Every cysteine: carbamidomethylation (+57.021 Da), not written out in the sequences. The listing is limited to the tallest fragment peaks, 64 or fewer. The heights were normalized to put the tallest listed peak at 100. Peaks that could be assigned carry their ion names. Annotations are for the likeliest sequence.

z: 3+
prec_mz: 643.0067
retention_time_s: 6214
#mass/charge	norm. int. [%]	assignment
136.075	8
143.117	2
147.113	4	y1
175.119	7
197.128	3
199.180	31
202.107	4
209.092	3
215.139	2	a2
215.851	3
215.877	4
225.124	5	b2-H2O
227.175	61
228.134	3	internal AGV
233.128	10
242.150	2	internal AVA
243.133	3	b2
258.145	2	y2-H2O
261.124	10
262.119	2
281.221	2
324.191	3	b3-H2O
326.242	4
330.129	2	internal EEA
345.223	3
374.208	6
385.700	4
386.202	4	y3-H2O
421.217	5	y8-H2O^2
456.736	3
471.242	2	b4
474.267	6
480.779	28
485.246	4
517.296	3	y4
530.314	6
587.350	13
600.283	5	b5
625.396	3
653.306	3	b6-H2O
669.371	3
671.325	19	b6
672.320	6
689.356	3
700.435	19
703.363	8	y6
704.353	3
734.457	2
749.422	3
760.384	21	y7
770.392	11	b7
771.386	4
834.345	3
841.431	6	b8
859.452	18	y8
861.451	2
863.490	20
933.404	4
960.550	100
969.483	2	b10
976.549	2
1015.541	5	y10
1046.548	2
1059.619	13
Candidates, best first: {"[Acetyl]-LSVEEAVAAGVVGGEIQEK": "probable, 85%", "other": "unlikely, 15%"}
Calculated mass: 1925.9946 Da | Share of listed intensity explained: 25% | Bonds covered: 13 of 18 | Protein: Epiplakin (Eppk1, Q8R0W0) | Precursor neutral mass: 1925.998 Da | Order not fixed by the main ion series: L1-S2, V3-E4, G14-E15, I16-E18

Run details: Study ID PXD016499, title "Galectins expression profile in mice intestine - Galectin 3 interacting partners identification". The material is from Mus musculus. Experimental condition: strain: C57BL/6; material: jejunum enterocytes. The digestion used trypsin. Fragmentation was done with HCD.